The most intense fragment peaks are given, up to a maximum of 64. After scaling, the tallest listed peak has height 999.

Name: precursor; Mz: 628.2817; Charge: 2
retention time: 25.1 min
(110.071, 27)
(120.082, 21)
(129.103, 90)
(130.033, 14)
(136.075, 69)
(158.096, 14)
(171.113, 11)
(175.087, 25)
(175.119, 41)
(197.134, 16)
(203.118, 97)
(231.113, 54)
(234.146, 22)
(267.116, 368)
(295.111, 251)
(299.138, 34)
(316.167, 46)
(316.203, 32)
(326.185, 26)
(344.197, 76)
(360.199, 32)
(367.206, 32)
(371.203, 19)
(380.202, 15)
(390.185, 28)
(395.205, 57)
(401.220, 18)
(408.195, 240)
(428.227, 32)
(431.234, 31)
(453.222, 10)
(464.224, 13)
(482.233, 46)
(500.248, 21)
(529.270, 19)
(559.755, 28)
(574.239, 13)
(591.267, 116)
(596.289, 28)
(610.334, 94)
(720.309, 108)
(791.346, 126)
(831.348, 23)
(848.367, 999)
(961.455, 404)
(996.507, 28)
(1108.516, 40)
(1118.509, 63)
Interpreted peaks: 175.119 [y1] | 360.199 [y3] | 431.234 [y4] | 591.267 [y5] | 720.309 [y6] | 791.346 [y7] | 848.367 [y8] | 961.455 [y9] | 1108.516 [y10] | 295.111 [b2] | 408.195 [b3] | 574.239 [y5-NH3] | 831.348 [y8-NH3] | 231.113 [b2-CH4SO] | 344.197 [b3-CH4SO] | 390.185 [b3-H2O] | 401.220 [b4-CH4SO] | 267.116 [a2] | 380.202 [a3] | 171.113 [internal IG] | 120.082 [imm F]
Peptide call: M[Oxidation]FIGAEC[Carbamidomethyl]AGQR
Posterior probability: 99%
Precursor error: +0.3 ppm
Intensity explained: 75%
Backbone bonds with an ion: 9 of 10
From protein: Glycosyl hydrolase family 13 catalytic domain-containing protein (SMACR_08188, A0A8S8ZMW5)
Residues: 477-487
Species: Sordaria macrospora
Measured neutral mass: 1254.549 Da
Residues whose order the peaks leave open: G9-Q10

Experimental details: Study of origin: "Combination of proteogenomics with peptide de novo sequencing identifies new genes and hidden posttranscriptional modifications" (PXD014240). Species of origin: Sordaria macrospora. Sample conditions: strain: R19027 (wild type); genotype: wild type; genome: PRJNA391581; material: mycelium; time: 7 days; medium: BMM liquid medium; method: trypsin digestion, pH 8. The digesting enzyme was trypsin.